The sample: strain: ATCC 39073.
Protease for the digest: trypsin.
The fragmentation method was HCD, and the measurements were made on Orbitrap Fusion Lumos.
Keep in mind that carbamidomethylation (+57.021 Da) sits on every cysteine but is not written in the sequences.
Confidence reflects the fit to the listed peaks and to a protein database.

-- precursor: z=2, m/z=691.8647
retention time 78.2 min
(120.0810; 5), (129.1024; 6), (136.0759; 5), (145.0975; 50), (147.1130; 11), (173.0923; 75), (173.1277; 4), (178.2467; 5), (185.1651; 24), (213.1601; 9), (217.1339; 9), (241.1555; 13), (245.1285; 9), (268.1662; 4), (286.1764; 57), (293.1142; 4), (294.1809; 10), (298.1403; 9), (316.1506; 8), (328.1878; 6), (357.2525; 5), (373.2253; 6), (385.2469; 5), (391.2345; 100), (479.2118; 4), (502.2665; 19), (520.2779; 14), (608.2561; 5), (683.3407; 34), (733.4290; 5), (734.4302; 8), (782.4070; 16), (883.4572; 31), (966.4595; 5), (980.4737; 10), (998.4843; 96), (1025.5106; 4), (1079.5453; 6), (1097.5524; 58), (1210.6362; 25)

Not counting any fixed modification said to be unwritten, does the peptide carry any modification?
No, there is none to report.

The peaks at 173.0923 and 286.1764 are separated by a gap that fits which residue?
Measured gap 113.0841 versus residue mass 113.0841: a match to leucine or isoleucine (L/I).

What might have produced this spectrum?
TALVDTVYEPFK
Match confidence: very strong

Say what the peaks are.
147.11 y1; 294.18 y2; 391.23 y3; 520.28 y4; 683.34 y5; 782.41 y6; 883.46 y7; 998.48 y8; 1097.55 y9; 1210.64 y10; 173.09 b2; 286.18 b3; 385.25 b4; 129.10 y1-H2O; 373.23 y3-H2O; 502.27 y4-H2O; 980.47 y8-H2O; 1079.55 y9-H2O; 268.17 b3-H2O; 145.10 a2; 357.25 a4; 185.17 int. LV-CO; 213.16 int. LV; 217.13 int. PF-CO; 245.13 int. PF; 293.11 int. YE; 298.14 int. VDT-H2O; 316.15 int. VDT; 328.19 int. LVD; 479.21 int. DTVY; 120.08 imm F; 136.08 imm Y

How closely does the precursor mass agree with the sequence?
m/z (calc) = 691.8637; error = +1.4 ppm.

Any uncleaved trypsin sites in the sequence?
None were missed.